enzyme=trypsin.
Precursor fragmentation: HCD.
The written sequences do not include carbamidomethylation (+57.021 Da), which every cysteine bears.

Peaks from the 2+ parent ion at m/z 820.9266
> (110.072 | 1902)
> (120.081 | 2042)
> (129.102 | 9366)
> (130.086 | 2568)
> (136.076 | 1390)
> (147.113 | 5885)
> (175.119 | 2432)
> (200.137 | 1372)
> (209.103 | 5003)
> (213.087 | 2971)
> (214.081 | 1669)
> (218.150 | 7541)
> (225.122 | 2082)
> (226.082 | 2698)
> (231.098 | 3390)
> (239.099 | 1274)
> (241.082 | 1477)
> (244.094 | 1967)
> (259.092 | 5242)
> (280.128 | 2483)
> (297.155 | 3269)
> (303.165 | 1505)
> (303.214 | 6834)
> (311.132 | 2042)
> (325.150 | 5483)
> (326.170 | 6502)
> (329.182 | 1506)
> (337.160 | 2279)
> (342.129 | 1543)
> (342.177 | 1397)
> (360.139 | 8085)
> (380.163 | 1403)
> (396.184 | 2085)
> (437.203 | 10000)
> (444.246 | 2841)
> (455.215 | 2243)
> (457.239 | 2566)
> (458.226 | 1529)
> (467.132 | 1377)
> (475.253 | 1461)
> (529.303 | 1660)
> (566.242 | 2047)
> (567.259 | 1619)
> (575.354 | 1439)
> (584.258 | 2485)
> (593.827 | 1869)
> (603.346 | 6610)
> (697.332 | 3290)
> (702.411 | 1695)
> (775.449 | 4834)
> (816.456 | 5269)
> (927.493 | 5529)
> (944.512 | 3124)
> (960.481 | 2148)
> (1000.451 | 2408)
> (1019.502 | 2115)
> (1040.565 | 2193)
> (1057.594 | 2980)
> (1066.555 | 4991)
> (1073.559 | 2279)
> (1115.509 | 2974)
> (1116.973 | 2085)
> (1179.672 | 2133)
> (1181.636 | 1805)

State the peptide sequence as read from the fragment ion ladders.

Precursor record: m/z 820.9266 | charge 2+ | neutral mass 1639.839 Da.

y series from the C-terminal end, starting value H2O + H+ (19.018):
y1 147.113: +128.095 = K
y2 218.150: +71.037 = A
y4 475.253: +257.103 = perhaps A + W, or C(+57.02) + P, or E + Q (order unknown)
y5 603.346: +128.093 = K
y6 702.411: +99.065 = V
y7 816.456: +114.045 = N
y8 944.512: +128.056 = Q
y9 1057.594: +113.082 = L/I
From: last y ion; to: whole peptide (MH+); difference: 583.25 = residues left unassigned

The b series is read from the N-terminus and starts from a proton (1.007):
b(n) 225.122: +224.115 = residues left unassigned
b(n) 326.170: +101.048 = T
b(n) 455.215: +129.045 = E
b(n) 584.258: +129.043 = E
b(n) 697.332: +113.074 = L/I

Combined: <224.115>TEELQNVK<257.103>AK. These steps give only the mass of each gap. L stands for leucine or isoleucine, which have the same mass.

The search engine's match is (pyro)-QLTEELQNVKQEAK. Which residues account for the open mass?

(pyro)-QL accounts for the 224.115 gap (calc. 224.116).
QE accounts for the 257.103 gap (calc. 257.101).
The whole peptide comes to 1639.842 Da, against 1639.839 measured.

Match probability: 99%
Ions assigned: 437.203 = b4-H2O, 129.102 = y1-H2O, 360.139 = internal TEE, 218.150 = y2, 603.346 = y5, 326.170 = b3, 147.113 = y1, 927.493 = y8-NH3, 816.456 = y7, 259.092 = internal EE, 231.098 = internal TE, 697.332 = b6, 944.512 = y8, 1057.594 = y9, 213.087 = internal TE-H2O, 130.086 = y1-NH3, 457.239 = y4-H2O, 584.258 = b5, 455.215 = b4, 1040.565 = y9-NH3, 225.122 = b2, 566.242 = b5-H2O, 593.827 = y10^2, 702.411 = y6, 529.303 = y9^2, 342.129 = internal TEE-H2O, 458.226 = y4-NH3, 329.182 = y3-H2O, 241.082 = internal EE-H2O, 475.253 = y4, 342.177 = internal QNV, 200.137 = y2-H2O